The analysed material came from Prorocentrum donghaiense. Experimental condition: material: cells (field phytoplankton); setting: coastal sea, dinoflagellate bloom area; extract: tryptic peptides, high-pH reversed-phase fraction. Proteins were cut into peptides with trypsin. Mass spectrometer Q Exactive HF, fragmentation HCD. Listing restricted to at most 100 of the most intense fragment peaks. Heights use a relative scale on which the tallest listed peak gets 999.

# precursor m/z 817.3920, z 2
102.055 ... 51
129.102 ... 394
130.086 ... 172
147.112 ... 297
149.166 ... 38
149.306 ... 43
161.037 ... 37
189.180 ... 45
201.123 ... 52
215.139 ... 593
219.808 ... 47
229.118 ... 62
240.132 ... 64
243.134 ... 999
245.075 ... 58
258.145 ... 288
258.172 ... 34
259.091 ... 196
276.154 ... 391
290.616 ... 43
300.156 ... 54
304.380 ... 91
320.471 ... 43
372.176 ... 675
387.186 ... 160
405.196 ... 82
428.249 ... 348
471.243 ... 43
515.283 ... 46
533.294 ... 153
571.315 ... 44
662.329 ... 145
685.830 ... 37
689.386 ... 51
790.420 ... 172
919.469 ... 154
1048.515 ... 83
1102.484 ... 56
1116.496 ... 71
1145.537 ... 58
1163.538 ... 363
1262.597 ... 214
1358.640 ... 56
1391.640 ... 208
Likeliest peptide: IEEVDEEKEKEEK
Confidence: secure, 99%
Molecular formula: C68H112N16O30 | Share of listed intensity explained: 84% | Backbone bonds with an ion: 11 of 12 | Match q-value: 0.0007 | Observed mass: 1632.769 Da | Order not shown by the fragments: I1-E2
Explained peaks:
ion	m/z
y1	147.112
y2	276.154
y3	405.196
y4	533.294
y5	662.329
y6	790.420
y7	919.469
y8	1048.515
y9	1163.538
y10	1262.597
y11	1391.640
b2	243.134
b3	372.176
b4	471.243
b11	1358.640
y1-18	129.102
y1-17	130.086
y2-18	258.145
y3-18	387.186
y4-18	515.283
y9-18	1145.537
a2	215.139
int EV-28	201.123
int EV	229.118
int DE	245.075
int EE	259.091
E immonium	102.055